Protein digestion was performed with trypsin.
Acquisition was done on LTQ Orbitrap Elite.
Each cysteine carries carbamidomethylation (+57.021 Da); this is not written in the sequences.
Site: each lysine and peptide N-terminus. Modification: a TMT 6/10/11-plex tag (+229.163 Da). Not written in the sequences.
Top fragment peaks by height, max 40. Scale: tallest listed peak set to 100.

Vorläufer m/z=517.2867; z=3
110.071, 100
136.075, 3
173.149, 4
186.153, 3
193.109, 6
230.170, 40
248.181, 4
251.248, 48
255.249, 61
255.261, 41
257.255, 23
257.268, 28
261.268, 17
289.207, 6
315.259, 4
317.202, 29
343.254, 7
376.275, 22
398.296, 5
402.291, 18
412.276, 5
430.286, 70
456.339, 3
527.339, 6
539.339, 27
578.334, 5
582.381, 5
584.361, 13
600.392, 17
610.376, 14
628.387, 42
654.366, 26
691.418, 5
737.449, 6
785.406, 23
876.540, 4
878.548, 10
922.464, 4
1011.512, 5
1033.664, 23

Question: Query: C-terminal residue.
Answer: Lysine, i.e. K.

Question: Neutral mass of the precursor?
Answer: 1548.838 Da, calculated as (m/z − 1.00728) × 3.

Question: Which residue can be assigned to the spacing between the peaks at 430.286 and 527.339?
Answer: Gap: 97.053 | Match: proline (P) | Residue mass: 97.053

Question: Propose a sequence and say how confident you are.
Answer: SIPTHMDYK 99%

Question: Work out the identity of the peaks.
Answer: [(376.275, "y1"), (539.339, "y2"), (654.366, "y3"), (785.406, "y4"), (922.464, "y5"), (317.202, "b1"), (430.286, "b2"), (527.339, "b3"), (628.387, "b4"), (1011.512, "b7"), (412.276, "b2-H2O"), (610.376, "b4-H2O"), (289.207, "a1"), (402.291, "a2"), (600.392, "a4"), (110.071, "H immonium"), (136.075, "Y immonium"), (230.170, "cleaved tag")]